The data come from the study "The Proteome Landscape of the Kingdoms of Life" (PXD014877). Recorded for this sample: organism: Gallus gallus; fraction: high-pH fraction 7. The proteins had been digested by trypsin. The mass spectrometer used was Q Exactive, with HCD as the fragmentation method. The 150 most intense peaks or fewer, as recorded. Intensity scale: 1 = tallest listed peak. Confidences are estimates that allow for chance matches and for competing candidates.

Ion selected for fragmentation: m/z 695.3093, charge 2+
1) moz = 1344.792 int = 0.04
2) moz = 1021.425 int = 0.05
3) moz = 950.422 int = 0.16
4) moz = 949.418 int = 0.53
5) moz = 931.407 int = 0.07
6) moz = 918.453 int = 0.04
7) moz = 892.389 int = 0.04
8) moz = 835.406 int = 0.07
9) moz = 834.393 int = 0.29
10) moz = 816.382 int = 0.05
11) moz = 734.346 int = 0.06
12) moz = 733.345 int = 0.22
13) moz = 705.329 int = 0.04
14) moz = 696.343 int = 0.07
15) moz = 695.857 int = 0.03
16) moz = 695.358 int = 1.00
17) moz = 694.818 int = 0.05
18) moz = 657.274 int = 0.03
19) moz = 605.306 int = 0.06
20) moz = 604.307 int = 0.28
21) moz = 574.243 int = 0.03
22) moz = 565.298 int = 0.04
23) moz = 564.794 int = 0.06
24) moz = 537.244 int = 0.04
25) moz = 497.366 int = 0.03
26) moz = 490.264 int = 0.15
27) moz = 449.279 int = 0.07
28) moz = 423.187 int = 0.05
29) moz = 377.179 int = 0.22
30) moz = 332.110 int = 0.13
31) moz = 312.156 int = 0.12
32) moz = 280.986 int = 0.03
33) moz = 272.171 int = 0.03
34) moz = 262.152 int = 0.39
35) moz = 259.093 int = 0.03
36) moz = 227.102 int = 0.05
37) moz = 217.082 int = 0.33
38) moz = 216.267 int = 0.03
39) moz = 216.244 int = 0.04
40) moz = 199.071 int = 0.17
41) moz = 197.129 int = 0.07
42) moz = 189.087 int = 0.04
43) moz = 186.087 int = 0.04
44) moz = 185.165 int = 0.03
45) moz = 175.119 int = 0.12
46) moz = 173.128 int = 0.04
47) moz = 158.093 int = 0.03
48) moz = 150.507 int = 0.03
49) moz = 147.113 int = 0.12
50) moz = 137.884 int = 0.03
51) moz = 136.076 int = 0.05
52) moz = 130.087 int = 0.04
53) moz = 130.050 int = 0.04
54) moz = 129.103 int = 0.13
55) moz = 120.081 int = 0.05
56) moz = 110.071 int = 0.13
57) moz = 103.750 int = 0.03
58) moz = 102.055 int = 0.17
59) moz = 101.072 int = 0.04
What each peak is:
m/z 101.072: immonium Q
m/z 102.055: immonium E
m/z 158.093: y1-NH3
m/z 175.119: y1
m/z 189.087: int. SE-CO
m/z 197.129: a2
m/z 199.071: int. SE-H2O
m/z 217.082: int. SE
m/z 262.152: y2
m/z 312.156: b3
m/z 332.110: int. SED
m/z 377.179: y3
m/z 423.187: b4-H2O
m/z 490.264: y4
m/z 574.243: y10-H2O^2+
m/z 604.307: y5
m/z 605.306: y5 13C
m/z 657.274: b6
m/z 733.345: y6
m/z 734.346: y6 13C
m/z 816.382: y7-H2O
m/z 834.393: y7
m/z 931.407: y8-H2O
m/z 949.418: y8
m/z 950.422: y8 13C
Shortlist:
#1 [-17.0265]-QISEDTENLDSR, 0.99
PTMs: cyclisation to pyroglutamate on the N-terminus | Molecular formula: C55H88N16O26 | Calculated monoisotopic mass: 1388.6056 Da | Mass error: -1.1 ppm | Neutral mass: 1388.604 Da